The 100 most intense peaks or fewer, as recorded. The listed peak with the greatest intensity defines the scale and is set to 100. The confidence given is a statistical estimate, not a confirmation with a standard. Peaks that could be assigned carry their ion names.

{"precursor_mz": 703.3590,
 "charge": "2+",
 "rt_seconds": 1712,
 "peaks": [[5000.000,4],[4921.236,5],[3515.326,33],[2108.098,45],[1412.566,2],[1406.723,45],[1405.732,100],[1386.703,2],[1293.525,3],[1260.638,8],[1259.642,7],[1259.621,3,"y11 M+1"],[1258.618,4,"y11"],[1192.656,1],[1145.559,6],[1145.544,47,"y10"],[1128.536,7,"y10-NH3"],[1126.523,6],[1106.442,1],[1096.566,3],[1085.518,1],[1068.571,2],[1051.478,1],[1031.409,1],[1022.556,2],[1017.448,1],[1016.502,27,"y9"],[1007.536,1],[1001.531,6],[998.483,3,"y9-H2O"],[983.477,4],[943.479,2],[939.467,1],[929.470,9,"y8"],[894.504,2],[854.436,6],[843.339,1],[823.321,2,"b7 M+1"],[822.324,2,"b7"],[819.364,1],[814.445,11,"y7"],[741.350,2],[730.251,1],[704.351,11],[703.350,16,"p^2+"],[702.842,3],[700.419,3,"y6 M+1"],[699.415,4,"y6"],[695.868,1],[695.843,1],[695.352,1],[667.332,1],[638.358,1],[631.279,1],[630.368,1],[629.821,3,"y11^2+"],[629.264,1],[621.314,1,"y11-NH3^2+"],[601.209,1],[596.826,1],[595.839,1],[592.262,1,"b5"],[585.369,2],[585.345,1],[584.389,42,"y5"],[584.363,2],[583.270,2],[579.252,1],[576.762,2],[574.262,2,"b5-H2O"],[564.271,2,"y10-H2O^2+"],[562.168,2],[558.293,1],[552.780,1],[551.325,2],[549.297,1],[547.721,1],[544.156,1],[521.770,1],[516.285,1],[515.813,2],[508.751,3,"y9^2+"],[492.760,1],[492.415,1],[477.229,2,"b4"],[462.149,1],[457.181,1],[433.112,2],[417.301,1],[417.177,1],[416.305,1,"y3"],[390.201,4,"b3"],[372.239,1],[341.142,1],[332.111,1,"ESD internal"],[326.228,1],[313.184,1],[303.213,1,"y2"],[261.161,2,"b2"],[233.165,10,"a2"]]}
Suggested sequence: FIESDDDPAIKR
Reliability: 90%
Could also be: -
Elemental formula: C61H96N16O22; Error: +10.6 ppm; Measured neutral mass: 1404.703 Da; Residues the ladder does not order: P8-A9, K11-R12

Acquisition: Species sampled: Adineta vaga. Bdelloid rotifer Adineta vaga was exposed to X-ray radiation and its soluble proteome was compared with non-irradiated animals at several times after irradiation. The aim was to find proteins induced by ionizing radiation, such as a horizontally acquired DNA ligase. The sample: material: whole animal soluble protein extract. For digestion, trypsin was used. Instrument: timsTOF Pro.